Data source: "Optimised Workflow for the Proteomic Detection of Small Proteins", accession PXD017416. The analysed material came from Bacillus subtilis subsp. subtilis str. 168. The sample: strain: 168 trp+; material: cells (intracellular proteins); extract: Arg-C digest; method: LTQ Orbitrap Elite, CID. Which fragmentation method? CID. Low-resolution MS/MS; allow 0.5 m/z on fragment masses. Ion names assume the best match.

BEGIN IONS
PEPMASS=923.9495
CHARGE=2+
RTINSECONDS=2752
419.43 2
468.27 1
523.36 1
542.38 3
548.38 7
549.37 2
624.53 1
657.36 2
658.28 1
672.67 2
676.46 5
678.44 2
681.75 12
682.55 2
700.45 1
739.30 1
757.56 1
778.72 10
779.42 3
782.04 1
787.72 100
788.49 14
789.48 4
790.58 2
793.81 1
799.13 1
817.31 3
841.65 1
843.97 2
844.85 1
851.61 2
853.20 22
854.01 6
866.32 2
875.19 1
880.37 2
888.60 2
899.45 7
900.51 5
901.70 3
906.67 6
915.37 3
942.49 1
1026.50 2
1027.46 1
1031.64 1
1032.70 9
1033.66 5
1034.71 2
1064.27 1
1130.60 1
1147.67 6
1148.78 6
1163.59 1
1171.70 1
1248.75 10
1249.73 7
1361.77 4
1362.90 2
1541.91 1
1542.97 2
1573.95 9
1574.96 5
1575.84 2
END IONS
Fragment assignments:
ion	m/z
y4	548.38
y5	676.46
y8	1032.70
y9	1147.67
y10	1248.75
y11	1361.77
y11^2+	681.75
y13	1573.95
y13^2+	787.72
y14^2+	853.20
y7-H2O	899.45
y13-H2O^2+	778.72
y4 isotope	549.37
y8 isotope	1033.66
y9 isotope	1148.78
y10 isotope	1249.73
y11 isotope	1362.90
y13 isotope	1574.96
Best candidate: AAMPDLTDDQLKELMR (0.99)
Mods: none
Molecular formula: C77H131N21O27S2
Calculated mass: 1845.8965 Da
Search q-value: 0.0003
Protein: Pyruvate dehydrogenase E1 component subunit alpha (pdhA, P21881)
Residues: 39-54
Organism: Bacillus subtilis
Specificity: one end was not made by the enzyme